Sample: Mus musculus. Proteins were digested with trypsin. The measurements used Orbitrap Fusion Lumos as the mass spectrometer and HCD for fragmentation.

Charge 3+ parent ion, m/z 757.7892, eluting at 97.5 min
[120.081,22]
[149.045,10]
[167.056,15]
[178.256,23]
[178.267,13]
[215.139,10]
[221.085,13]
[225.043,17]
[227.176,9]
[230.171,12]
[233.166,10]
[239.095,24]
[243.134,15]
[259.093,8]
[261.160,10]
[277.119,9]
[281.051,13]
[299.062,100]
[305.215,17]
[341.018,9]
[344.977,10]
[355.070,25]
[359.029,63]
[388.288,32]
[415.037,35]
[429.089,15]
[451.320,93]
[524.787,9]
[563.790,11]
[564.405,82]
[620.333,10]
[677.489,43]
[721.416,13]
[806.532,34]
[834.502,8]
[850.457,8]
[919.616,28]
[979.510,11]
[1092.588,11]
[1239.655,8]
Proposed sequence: LSSNK(tmtpro)EEFILEILK(tmtpro)
Reliability: firm, 99%
Elemental formula: C92[13C]14H177N19[15N]4O30
Mass error: +3.3 ppm
Bonds covered: 8 of 13
Organism: Mus musculus
Residues whose order the peaks leave open: L1-K5
Ions assigned:
[120.081,22] <immonium F>
[149.045,10] <n/a>
[167.056,15] <n/a>
[178.256,23] <n/a>
[178.267,13] <n/a>
[215.139,10] <n/a>
[221.085,13] <n/a>
[225.043,17] <n/a>
[227.176,9] <n/a>
[230.171,12] <n/a>
[233.166,10] <n/a>
[239.095,24] <n/a>
[243.134,15] <n/a>
[259.093,8] <n/a>
[261.160,10] <n/a>
[277.119,9] <n/a>
[281.051,13] <n/a>
[299.062,100] <n/a>
[305.215,17] <cleaved tag>
[341.018,9] <n/a>
[344.977,10] <n/a>
[355.070,25] <n/a>
[359.029,63] <n/a>
[388.288,32] <n/a>
[415.037,35] <n/a>
[429.089,15] <n/a>
[451.320,93] <y1>
[524.787,9] <n/a>
[563.790,11] <n/a>
[564.405,82] <y2>
[620.333,10] <b8++>
[677.489,43] <y3>
[721.416,13] <int. SSNK(tmtpro)>
[806.532,34] <y4>
[834.502,8] <b5>
[850.457,8] <n/a>
[919.616,28] <y5>
[979.510,11] <n/a>
[1092.588,11] <b7>
[1239.655,8] <b8>